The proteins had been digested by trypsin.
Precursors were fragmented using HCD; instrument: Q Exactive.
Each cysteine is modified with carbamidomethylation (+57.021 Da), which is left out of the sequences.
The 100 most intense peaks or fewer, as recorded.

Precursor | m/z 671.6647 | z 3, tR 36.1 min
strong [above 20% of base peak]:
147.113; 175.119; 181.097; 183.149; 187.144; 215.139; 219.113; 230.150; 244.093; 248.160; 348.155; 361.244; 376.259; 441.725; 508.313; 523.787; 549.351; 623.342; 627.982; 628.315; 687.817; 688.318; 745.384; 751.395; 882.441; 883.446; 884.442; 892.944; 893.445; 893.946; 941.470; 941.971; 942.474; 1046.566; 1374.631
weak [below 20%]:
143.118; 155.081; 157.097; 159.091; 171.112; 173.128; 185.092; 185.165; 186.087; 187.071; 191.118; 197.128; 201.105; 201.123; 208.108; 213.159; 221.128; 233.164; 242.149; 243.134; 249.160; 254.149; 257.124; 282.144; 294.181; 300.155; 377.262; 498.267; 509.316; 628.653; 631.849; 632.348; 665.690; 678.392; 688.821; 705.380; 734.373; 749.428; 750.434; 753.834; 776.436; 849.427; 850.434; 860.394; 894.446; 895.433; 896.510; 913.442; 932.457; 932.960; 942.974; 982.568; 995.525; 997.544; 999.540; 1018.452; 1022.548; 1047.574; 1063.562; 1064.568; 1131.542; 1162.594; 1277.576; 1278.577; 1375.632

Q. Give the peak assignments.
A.
y1	147.11
y2	248.16
y3	361.24
y4	508.31
y5	623.34
y6	751.40
y9	1022.55
y14²⁺	849.43
y15²⁺	892.94
y16²⁺	941.47
y16³⁺	627.98
y2-H2O	230.15
y6-NH3	734.37
y16-H2O²⁺	932.46
a2	201.11
y4 M+1	509.32
y16³⁺ M+1	628.32
y16³⁺ M+2	628.65
y15²⁺ M+1	893.45
y15²⁺ M+2	893.95
y15²⁺ M+3	894.45
y16-H2O²⁺ M+1	932.96
y16²⁺ M+1	941.97
y16²⁺ M+2	942.47
y16²⁺ M+3	942.97

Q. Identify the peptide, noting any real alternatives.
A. MPSNFREEGTIQDFLTK
Est. probability: 99%
Runners-up: none in contention